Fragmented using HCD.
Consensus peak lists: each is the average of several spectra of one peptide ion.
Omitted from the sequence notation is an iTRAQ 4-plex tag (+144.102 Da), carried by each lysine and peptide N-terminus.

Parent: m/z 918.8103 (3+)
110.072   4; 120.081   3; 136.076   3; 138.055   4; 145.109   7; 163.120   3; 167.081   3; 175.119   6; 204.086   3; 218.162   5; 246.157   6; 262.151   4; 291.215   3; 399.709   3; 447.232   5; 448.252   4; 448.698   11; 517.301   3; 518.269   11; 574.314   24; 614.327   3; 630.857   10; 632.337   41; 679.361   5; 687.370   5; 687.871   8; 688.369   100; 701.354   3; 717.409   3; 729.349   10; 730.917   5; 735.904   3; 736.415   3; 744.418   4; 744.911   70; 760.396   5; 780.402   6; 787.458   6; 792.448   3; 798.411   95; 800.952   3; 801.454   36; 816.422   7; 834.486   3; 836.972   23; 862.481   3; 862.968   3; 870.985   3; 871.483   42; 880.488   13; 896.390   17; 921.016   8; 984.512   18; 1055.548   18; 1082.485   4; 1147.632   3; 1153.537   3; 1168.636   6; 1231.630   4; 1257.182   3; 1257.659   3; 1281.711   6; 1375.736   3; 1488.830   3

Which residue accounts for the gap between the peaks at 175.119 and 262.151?
The peaks are 87.032 apart, matching serine (S) with residue mass 87.032.

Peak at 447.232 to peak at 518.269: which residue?
A gap of 71.037 fits alanine (A), residue mass 71.037.

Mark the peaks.
b10++ at 688.369, y8-H3PO4 at 798.411, b11++ at 744.911, b14-H2O++ at 871.483, y6 at 632.337, b12++ at 801.454, b8++ at 574.314, b13++ at 836.972, y11-H3PO4 at 1055.548, y10-H3PO4 at 984.512, y8 at 896.390, b14++ at 880.488, y8++ at 448.698, b4 at 518.269, b9++ at 630.857, b15-H2O++ at 921.016, whole tag at 145.109, y1 at 175.119, b1 at 246.157, y12-H3PO4 at 1168.636, y13-H3PO4 at 1281.711, a1 at 218.162, b10-H2O++ at 679.361, b3 at 447.232, b6 at 760.396, y4 at 448.252, y10 at 1082.485, y2 at 262.151, b10 at 1375.736, b11-H2O++ 13C at 736.415, b11-H2O++ at 735.904, y8-H3PO4++ at 399.709, b12-H2O++ at 792.448, b5-NH3 at 614.327, y7-H3PO4 at 701.354

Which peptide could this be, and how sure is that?
TSNALEKDLDLLASVPS(+79.97)PSSVSR
Confidence: very strong